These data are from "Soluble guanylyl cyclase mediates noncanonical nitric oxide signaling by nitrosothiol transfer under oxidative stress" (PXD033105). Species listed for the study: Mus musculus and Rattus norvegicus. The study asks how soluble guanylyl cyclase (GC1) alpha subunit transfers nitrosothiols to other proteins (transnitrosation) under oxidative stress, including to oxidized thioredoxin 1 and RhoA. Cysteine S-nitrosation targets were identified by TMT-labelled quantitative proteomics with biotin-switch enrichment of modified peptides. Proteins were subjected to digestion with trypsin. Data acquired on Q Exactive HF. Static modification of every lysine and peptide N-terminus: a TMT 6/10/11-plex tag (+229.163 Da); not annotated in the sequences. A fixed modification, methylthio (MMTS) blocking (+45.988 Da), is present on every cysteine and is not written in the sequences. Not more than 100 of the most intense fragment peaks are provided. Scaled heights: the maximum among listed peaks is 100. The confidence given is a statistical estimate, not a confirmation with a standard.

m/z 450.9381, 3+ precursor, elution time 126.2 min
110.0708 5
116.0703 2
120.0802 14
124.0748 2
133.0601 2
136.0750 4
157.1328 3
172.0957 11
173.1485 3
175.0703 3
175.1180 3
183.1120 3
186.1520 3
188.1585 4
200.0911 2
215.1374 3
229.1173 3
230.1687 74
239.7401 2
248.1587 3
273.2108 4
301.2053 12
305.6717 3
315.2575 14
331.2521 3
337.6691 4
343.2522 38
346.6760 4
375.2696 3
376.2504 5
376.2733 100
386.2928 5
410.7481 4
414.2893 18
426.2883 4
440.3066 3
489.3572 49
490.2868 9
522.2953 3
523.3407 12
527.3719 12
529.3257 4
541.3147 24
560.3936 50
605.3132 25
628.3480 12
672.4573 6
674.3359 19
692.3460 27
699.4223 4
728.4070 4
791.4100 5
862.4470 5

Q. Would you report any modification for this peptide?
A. Modified: yes (oxidation on M2).

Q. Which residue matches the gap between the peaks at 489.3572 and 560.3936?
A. The observed gap, 71.0364, agrees with the residue mass of alanine (A), 71.0371.

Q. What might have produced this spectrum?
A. LM(ox)DSVALK
Match confidence: 99%

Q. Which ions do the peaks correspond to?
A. y1 (376.27), y2 (489.36), y3 (560.39), b1 (343.25), b2 (490.29), b3 (605.31), b4 (692.35), b5 (791.41), b6 (862.45), b2-CH4SO (426.29), b3-CH4SO (541.31), b4-CH4SO (628.35), b4-H2O (674.34), a1 (315.26), intact tag (230.17)

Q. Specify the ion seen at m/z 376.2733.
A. m/z 376.2733 is assigned as y1, that is, the last residue (K), charge 1+.